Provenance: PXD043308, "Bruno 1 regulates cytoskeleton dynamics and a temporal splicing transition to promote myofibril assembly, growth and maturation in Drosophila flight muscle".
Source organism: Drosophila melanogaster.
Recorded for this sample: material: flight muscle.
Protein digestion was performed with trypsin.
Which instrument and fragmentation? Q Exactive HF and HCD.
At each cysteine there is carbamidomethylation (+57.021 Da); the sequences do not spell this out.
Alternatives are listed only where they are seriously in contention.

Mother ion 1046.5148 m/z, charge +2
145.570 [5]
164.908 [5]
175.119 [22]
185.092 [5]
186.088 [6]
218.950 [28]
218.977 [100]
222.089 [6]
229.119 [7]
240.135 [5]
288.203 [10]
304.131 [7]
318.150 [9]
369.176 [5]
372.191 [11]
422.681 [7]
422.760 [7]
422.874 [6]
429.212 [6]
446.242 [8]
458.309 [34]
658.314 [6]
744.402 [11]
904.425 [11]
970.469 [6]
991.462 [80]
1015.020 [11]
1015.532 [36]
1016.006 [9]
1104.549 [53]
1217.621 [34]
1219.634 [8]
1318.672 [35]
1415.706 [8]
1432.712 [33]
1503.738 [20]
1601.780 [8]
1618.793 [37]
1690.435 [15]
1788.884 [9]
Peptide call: GVM(ox)GLDANTLLSCGNDAVLR, very high
Mods: oxidation on M3
Chemical formula: C85H146N26O31S2
Cleavages seen: 13 of 19
From protein: Phospholipase A2 activating protein homolog (Plap, Q9GUB1)
Residues: 198-217
Organism: Drosophila melanogaster
Residues the ladder does not order: G1-M3, G4-L5, G14-D16, A17-V18
Peak assignments:
| m/z | ion |
|---|---|
| 175.119 | y1 |
| 186.088 | internal-AN |
| 229.119 | internal-LD |
| 240.135 | b3-CH4SO |
| 288.203 | y2 |
| 304.131 | b3 |
| 318.150 | internal-M(ox)GL |
| 458.309 | y4 |
| 744.402 | y7 |
| 904.425 | y8 |
| 970.469 | b10-H2O |
| 991.462 | y9 |
| 1104.549 | y10 |
| 1217.621 | y11 |
| 1318.672 | y12 |
| 1415.706 | y13-NH3 |
| 1432.712 | y13 |
| 1503.738 | y14 |
| 1601.780 | y15-NH3 |
| 1618.793 | y15 |
| 1788.884 | y17 |